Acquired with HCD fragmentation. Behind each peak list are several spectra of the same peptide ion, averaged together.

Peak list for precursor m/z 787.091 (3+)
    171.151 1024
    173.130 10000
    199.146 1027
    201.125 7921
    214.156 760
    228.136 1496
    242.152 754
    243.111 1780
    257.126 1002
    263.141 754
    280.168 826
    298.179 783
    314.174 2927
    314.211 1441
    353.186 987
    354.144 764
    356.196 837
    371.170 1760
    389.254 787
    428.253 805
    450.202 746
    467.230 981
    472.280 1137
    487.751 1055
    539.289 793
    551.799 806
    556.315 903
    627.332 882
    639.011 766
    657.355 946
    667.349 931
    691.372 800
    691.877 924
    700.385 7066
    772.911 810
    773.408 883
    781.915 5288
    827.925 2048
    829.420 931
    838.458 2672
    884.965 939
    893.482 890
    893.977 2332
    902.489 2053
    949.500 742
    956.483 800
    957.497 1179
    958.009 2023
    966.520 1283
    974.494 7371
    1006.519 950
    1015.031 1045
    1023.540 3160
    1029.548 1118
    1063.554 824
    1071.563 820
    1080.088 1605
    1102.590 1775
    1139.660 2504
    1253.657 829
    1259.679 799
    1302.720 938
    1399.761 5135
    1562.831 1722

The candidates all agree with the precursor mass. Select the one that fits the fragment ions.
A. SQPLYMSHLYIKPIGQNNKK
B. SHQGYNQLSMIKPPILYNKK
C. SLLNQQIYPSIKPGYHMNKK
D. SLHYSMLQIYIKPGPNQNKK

Choice C, SLLNQQIYPSIKPGYHMNKK. Number of matched b and y ions: 4 for A, 1 for B, 20 for C and 5 for D.

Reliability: confident, 99%
Identified fragments: {"173.130": "a2", "201.125": "b2", "214.156": "int QI-CO", "228.136": "int LN", "242.152": "int QI", "243.111": "int NQ", "257.126": "int QQ", "280.168": "int PSI-H2O", "298.179": "int PSI", "314.211": "b3", "356.196": "int LNQ", "371.170": "int NQQ", "389.254": "y3", "428.253": "b4", "487.751": "y8²⁺", "539.289": "b5-NH3", "551.799": "y9²⁺", "556.315": "b5", "657.355": "y5", "667.349": "b6-NH3", "691.372": "y12-H2O²⁺", "691.877": "y12-NH3²⁺", "700.385": "y12²⁺", "772.911": "y13-H2O²⁺", "773.408": "y13-NH3²⁺", "781.915": "y13²⁺", "838.458": "y14²⁺", "893.482": "y15-H2O²⁺", "893.977": "y15-NH3²⁺", "902.489": "y15²⁺", "958.009": "y16-NH3²⁺", "966.520": "y16²⁺", "974.494": "y8", "1015.031": "y17-NH3²⁺", "1023.540": "y17²⁺", "1071.563": "y18-NH3²⁺", "1080.088": "y18²⁺", "1102.590": "y9", "1302.720": "y11", "1399.761": "y12", "1562.831": "y13"}